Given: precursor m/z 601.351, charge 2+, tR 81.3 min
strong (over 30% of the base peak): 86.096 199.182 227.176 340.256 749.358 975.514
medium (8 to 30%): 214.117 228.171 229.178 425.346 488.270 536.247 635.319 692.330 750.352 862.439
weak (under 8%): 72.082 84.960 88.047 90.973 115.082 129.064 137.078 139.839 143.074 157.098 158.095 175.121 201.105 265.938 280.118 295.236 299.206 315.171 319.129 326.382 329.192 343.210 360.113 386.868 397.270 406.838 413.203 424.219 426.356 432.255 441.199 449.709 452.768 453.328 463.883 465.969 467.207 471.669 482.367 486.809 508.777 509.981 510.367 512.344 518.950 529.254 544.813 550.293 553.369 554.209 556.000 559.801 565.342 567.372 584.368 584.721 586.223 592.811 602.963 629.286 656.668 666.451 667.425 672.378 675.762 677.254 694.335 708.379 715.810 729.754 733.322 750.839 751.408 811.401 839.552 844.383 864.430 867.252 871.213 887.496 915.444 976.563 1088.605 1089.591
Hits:
#1 LLLLGGVEMTR	firm
Modified residues: none | Backbone bonds with an ion: 8 of 10 | Protein's organism: Haloferax mediterranei | Measured neutral mass: 1200.687 Da | Residues whose order the peaks leave open: E8-T10
Ions assigned: y1+ at 175.121 | y4+ at 536.247 | y5+ at 635.319 | y6+ at 692.330 | y7+ at 749.358 | y8+ at 862.439 | y9+ at 975.514 | y9++ at 488.270 | y10+ at 1088.605 | y10++ at 544.813 | b2+ at 227.176 | b3+ at 340.256 | b5+ at 510.367 | b7+ at 666.451 | y1-NH3+ at 158.095 | a2+ at 199.182 | a5+ at 482.367 | internal GV at 157.098 | internal GGV at 214.117 | immonium V at 72.082 | immonium L/I at 86.096

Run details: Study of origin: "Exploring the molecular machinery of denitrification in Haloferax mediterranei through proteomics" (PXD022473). The sample is from Haloferax mediterranei ATCC 33500. Recorded for this sample: strain: R-4 (ATCC 33500); material: membrane fraction (detergent micelles); genotype: wild type; treatment: anaerobic with 50 mM nitrate (denitrifying); time: 6 days anaerobic incubation; medium: 20% salt water with 0.5% yeast extract; extract: Triton X-100 solubilised membrane proteins; method: reversed-phase peptide LC, positive ESI QTOF, Auto MS/MS. Proteolytic enzyme: trypsin. Ions fragmented via CID.